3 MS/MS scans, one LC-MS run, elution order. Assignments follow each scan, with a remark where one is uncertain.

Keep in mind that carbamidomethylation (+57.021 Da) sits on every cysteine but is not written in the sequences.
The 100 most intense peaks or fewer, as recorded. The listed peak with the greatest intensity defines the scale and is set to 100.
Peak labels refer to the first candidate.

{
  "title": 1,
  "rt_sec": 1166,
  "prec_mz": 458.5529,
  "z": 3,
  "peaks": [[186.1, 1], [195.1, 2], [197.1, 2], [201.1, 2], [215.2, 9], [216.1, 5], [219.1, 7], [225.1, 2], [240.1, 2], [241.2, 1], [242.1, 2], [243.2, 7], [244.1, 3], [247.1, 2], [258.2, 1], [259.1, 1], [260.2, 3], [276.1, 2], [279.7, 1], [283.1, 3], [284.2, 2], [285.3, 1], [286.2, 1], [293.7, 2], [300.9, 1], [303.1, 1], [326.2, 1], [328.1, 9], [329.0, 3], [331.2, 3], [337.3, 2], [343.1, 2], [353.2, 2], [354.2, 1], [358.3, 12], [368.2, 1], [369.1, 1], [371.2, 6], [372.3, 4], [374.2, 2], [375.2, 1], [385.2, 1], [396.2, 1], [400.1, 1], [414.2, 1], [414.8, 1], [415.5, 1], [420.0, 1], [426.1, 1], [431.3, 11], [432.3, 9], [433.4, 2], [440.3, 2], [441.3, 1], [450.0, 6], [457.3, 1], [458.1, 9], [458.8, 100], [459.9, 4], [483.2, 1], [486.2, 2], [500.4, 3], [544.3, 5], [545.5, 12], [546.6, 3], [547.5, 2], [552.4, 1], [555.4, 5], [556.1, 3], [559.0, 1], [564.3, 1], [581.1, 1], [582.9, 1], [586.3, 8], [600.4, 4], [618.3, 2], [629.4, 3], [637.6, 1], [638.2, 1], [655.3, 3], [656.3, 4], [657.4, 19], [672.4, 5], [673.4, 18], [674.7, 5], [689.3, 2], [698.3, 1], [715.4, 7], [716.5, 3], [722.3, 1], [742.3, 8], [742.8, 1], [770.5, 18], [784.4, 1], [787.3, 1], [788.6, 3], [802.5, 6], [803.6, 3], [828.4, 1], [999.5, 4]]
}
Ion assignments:
| m/z | ion |
|---|---|
| 371.2 | y3 |
| 486.2 | y4 |
| 600.4 | y5 |
| 715.4 | y6 |
| 358.3 | y6^2 |
| 828.4 | y7 |
| 414.8 | y7^2 |
| 999.5 | y9 |
| 500.4 | y9^2 |
| 564.3 | y10^2 |
| 247.1 | b2 |
| 353.2 | y3-18 |
| 414.2 | b4-18 |
| 219.1 | a2 |
| 716.5 | y6 13C |
Match: VFQGNLDNN[Deamidated]SHK 75%; else VFQGNLDN[Deamidated]NSHK 25%
The doubt is over which residue is modified.

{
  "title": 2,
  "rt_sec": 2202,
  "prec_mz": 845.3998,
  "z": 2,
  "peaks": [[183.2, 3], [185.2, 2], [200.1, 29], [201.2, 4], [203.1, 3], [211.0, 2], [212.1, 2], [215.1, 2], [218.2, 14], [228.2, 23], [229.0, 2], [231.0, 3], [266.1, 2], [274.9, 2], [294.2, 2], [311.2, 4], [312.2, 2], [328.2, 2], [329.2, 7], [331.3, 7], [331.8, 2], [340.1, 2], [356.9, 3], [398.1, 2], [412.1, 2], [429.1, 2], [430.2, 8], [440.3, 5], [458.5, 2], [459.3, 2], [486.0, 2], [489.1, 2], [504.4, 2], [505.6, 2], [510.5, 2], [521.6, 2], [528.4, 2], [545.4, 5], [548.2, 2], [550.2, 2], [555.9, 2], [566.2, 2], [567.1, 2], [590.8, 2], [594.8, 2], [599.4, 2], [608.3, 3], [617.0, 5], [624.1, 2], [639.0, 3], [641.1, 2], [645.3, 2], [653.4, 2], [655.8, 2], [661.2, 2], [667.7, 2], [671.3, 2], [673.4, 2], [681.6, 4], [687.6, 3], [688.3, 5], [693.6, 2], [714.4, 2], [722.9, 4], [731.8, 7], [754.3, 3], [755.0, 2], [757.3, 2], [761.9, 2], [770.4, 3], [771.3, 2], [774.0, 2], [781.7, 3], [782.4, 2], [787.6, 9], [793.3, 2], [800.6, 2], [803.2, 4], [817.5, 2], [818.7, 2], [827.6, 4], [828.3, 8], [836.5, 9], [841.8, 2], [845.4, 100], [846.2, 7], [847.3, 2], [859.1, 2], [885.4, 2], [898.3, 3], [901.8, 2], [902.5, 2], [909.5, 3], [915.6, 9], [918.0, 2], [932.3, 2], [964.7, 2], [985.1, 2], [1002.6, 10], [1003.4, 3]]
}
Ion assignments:
| m/z | ion |
|---|---|
| 218.2 | y2 |
| 331.3 | y3 |
| 545.4 | y5 |
| 673.4 | y6 |
| 787.6 | y7 |
| 915.6 | y8 |
| 1002.6 | y9 |
| 617.0 | y11^2 |
| 681.6 | y12^2 |
| 228.2 | b2 |
| 329.2 | b3 |
| 688.3 | b6 |
| 528.4 | y5-17 |
| 311.2 | b3-18 |
| 440.3 | b4-18 |
| 671.3 | b6-17 |
| 757.3 | b7-18 |
| 885.4 | b8-18 |
| 200.1 | a2 |
| 836.5 | precursor-18^2 |
Match: NLTEDN[Deamidated]SQNQDVIAK 95%
Chemical formula: C68H112N20O30
Theoretical neutral mass: 1688.7853 Da
Precursor mass error: -0.2 ppm
Bonds covered: 10 of 14
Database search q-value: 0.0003
Order not shown by the fragments: N1-L2, D5-N6, D11-V12, A14-K15

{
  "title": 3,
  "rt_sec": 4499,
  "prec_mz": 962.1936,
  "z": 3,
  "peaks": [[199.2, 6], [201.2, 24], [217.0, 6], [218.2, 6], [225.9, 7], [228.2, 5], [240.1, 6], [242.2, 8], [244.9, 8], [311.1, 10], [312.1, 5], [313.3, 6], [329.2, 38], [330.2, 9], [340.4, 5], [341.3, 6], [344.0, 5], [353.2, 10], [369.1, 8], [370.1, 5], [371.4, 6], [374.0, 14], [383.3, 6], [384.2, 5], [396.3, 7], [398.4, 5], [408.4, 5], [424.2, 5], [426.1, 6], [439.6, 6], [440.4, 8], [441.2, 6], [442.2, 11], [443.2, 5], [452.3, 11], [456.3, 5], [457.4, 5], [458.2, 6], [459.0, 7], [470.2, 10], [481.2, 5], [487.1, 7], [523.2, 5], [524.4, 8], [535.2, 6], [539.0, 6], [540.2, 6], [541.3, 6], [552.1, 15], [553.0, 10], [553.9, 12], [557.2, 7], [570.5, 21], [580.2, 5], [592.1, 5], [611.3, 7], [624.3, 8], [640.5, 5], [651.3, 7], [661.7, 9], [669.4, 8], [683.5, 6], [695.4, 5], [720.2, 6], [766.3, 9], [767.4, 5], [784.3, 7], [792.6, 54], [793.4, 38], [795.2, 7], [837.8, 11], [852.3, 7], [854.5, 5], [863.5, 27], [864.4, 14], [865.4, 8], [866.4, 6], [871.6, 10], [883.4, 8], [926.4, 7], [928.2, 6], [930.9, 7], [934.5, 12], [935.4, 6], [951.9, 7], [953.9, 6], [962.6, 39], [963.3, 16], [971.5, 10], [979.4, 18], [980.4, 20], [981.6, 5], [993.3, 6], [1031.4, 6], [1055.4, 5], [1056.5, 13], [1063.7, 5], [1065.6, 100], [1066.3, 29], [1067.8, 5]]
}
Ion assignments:
| m/z | ion |
|---|---|
| 695.4 | y6 |
| 792.6 | y7 |
| 863.5 | y8 |
| 934.5 | y9 |
| 552.1 | y11^2 |
| 1065.6 | y23^2 |
| 201.2 | b2 |
| 329.2 | b3 |
| 442.2 | b4 |
| 570.5 | b6 |
| 669.4 | b7 |
| 311.1 | b3-18 |
| 864.4 | y8 13C |
| 935.4 | y9 13C |
Match: SLQLGAVSPGTLTASGVVSGPAAAPAAQHLR 99%
Chemical formula: C125H210N38O40
Theoretical neutral mass: 2883.5567 Da
Precursor mass error: +0.8 ppm
Bonds covered: 11 of 30
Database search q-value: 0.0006
Termini: one end was not made by the enzyme
Order not shown by the fragments: S1-L2, G5-A6, P9-G20, P21-A22, A26-R31

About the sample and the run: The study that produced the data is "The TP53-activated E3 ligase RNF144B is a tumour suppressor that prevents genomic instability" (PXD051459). Organism(s): Mus musculus. Experimental condition: material: oncogene-expressing (E1A, HRas G12V) mouse embryonic fibroblasts; genotype: control shRNA (Renilla); medium: DMEM with 10% FBS. Digested with trypsin. Tandem mass spectra were obtained on Orbitrap Eclipse by means of HCD fragmentation. Fragment tolerance: 0.5 m/z.